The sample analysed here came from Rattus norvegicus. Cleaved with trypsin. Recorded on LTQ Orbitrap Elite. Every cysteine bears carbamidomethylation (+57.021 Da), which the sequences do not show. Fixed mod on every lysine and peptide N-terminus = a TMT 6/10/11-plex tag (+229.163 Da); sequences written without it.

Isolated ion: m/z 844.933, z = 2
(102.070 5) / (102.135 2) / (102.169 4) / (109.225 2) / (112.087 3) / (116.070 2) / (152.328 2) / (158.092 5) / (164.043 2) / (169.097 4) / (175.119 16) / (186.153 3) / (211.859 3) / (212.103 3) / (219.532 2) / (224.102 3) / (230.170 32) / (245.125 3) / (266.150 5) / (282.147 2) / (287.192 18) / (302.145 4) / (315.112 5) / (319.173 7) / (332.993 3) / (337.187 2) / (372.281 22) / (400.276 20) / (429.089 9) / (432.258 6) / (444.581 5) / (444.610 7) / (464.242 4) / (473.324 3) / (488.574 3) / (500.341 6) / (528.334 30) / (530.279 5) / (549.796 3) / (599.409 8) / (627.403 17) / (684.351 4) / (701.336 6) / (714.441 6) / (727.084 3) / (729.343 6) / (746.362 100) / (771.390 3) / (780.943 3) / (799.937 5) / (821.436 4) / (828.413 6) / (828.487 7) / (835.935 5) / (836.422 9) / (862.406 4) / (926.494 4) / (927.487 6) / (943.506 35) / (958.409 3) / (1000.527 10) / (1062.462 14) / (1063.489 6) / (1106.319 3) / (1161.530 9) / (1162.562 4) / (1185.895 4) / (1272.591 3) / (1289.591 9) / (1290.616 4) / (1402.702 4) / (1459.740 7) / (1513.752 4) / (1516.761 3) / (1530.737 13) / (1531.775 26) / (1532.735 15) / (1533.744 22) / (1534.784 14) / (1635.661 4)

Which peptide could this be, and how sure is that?
* GIQVSNDGPCLGSR: high

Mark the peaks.
Imm-R-17: 112.087
y1-17: 158.092
y1: 175.119
tag ion: 230.170
y2-17: 245.125
b1: 287.192
y3-17: 302.145
GPC internal: 315.112
y3: 319.173
a2: 372.281
b2: 400.276
y4: 432.258
a3: 500.341
b3: 528.334
a4: 599.409
b4: 627.403
b5: 714.441
y7: 746.362
parent-18(2+): 835.935
parent-17(2+): 836.422
b7: 943.506
y9-17: 958.409
b8: 1000.527
y10: 1062.462
y11: 1161.530
y12: 1289.591

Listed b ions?
b1, b2, b3, b4, b5, b7 and b8.

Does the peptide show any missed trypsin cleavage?
No missed sites.